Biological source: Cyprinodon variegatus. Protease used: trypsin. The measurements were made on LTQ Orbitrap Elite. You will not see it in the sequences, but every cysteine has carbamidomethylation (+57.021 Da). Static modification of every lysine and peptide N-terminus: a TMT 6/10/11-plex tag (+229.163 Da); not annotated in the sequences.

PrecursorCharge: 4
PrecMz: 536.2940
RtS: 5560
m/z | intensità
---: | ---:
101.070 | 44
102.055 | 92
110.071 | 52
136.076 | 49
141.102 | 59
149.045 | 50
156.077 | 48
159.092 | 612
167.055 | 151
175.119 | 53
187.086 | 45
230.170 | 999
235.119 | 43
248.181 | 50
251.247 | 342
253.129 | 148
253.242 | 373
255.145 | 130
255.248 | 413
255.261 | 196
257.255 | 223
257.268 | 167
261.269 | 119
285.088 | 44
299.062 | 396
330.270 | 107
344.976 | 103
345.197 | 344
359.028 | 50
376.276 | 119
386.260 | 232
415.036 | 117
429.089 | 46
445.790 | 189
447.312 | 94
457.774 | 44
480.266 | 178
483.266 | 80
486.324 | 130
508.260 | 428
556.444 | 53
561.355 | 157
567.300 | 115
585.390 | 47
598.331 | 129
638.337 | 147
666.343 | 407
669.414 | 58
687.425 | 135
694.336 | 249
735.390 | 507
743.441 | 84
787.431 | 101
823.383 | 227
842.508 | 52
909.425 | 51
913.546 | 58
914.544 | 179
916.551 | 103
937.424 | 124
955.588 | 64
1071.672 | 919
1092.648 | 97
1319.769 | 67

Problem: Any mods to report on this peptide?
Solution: No.

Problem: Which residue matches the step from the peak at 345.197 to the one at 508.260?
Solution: Between the peaks lies a gap of 163.063, matching tyrosine (Y), for which the residue mass is 163.063.

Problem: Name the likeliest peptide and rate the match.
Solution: DYWENLKPATGRPH
Probability correct: 99%

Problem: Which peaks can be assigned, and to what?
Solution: y(1) (156.077); y(2) (253.129); y(5) (567.300); y(6) (638.337); y(7) (735.390); y(8) (1092.648); y(10) (1319.769); b(1) (345.197); b(2) (508.260); b(3) (694.336); b(4) (823.383); b(5) (937.424); y(2)-H2O (235.119); a(2) (480.266); a(3) (666.343); a(5) (909.425); int(PATGR) (483.266); int(NLK) (585.390); immonium E (102.055); immonium H (110.071); immonium Y (136.076); immonium W (159.092); tag ion (230.170)

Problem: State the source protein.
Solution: Betaine-homocysteine methyltransferase (A0A3Q2E172), residues 355 to 368 (other genes whose proteins hold it: 1).

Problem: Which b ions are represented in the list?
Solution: b1, b2, b3, b4 and b5.

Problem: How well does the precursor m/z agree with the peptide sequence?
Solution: Expected m/z 536.2929; deviation +2.1 ppm.